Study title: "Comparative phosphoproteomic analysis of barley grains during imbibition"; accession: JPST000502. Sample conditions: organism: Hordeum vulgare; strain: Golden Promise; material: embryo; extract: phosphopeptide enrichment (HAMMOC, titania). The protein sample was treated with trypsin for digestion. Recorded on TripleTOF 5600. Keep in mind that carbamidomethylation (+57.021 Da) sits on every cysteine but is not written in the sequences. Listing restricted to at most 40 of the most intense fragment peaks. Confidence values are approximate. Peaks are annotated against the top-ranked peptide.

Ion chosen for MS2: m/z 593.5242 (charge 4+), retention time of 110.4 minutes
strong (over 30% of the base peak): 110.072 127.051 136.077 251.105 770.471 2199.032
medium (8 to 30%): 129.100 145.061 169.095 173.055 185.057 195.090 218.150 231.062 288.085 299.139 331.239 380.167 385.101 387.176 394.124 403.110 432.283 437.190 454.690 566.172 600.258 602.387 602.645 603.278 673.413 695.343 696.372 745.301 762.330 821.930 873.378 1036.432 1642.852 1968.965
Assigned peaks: 770.471 [y8]; 136.077 [Y immonium]; 110.072 [H immonium]; 2199.032 [y21]; 602.645 [y18^3]; 173.055 [b2]; 218.150 [y2]; 695.343 [y20^3]; 1968.965 [y19]; 145.061 [a2]; 432.283 [y4]; 437.190 [QGHN internal]; 231.062 [DD internal]; 1642.852 [y17]; 288.085 [b3]; 821.930 [y17^2]; 195.090 [GH internal]; 403.110 [b4]; 394.124 [DDY internal]; 602.387 [y6]; 673.413 [y7]; 385.101 [b4-H2O]; 696.372 [y14^2]; 566.172 [b5]; 331.239 [y3]; 380.167 [HNQ internal]
Match: GDDDYYGGHGQGHNQPAAVTLAK (99%)
Mass error: +2.2 ppm
Intensity explained: 71%
Bonds covered: 12 of 22
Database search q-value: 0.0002